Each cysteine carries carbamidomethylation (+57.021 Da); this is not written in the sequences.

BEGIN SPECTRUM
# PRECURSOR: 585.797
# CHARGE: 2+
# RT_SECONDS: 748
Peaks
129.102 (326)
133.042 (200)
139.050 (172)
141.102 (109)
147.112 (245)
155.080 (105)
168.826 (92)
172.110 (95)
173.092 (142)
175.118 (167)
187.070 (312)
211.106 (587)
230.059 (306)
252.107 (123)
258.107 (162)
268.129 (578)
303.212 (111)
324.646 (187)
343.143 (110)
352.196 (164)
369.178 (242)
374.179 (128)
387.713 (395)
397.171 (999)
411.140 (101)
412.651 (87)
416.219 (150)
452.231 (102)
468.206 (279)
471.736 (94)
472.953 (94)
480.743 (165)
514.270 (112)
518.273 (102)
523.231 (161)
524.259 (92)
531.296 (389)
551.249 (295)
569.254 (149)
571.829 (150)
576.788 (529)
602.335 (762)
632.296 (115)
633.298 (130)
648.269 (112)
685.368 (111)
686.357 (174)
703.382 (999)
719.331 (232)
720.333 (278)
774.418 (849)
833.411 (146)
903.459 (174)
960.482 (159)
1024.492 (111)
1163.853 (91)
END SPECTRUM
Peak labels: 129.102 is y1-H2O; 147.112 is y1; 155.080 is AT-H2O internal; 173.092 is AT internal; 187.070 is GE internal; 211.106 is b2; 258.107 is GEA internal; 268.129 is b3; 303.212 is y2; 352.196 is y6++; 369.178 is a4; 387.713 is y7++; 397.171 is b4; 452.231 is y8++; 468.206 is b5; 471.736 is y9-H2O++; 480.743 is y9++; 514.270 is y4-NH3; 531.296 is y4; 551.249 is b6-H2O; 569.254 is b6; 576.788 is precursor-H2O++; 602.335 is y5; 685.368 is y6-H2O; 686.357 is y6-NH3; 703.382 is y6; 774.418 is y7; 903.459 is y8; 960.482 is y9
Putative peptide: ID[-18.0106]GEATANNRK (very likely, 85%)
Mods: dehydration on D2; Matched intensity: 72%; Bond coverage: 8 of 10; Protein: Activator of Hsp90 ATPase AHSA1-like N-terminal domain-containing protein (ahsa-1, Q93168); Taxon: Caenorhabditis elegans; Residues the ladder does not order: I1-D2

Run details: Sample: Caenorhabditis elegans. Conditions of this sample: material: embryos; treatment: heat stress (26 °C); extract: GFP-Trap immunoprecipitation. Digestion protease: trypsin. The measurements used Orbitrap Exploris 480 as the mass spectrometer and HCD for fragmentation.